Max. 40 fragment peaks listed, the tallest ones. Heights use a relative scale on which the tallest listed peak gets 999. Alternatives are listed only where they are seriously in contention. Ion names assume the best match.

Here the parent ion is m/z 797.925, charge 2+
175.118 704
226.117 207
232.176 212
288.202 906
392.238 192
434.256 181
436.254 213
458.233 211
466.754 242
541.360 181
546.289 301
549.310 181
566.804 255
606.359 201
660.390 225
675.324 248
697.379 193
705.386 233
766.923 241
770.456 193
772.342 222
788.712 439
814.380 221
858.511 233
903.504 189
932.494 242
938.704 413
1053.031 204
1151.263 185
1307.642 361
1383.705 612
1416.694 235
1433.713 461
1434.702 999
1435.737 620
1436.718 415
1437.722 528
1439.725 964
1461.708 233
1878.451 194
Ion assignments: {"175.118": "y1+", "288.202": "y2+", "436.254": "b1+", "546.289": "y4+", "606.359": "b3+", "675.324": "y5+", "772.342": "y6-NH3+", "1307.642": "b9+"}
Possible peptides:
* (tmtpro)-MGLSLNEEEIR	very high, 99%
Modified residues: a TMTpro tag on the N-terminus; Formula: C61[13C]7H116N16[15N]2O23S; Bonds covered: 6 of 10; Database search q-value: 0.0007; Organism: Homo sapiens; Measured neutral mass: 1593.835 Da; Termini: one end was not made by the enzyme

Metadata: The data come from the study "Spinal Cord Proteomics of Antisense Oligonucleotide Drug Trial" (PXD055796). The biological material was derived from Homo sapiens. Sample details: run type: fraction series; material: spinal cord tissue; extract: high-pH reversed-phase peptide fraction; fraction: 62. Protease used: trypsin. Fragmentation was carried out by HCD, with Orbitrap Astral as the instrument.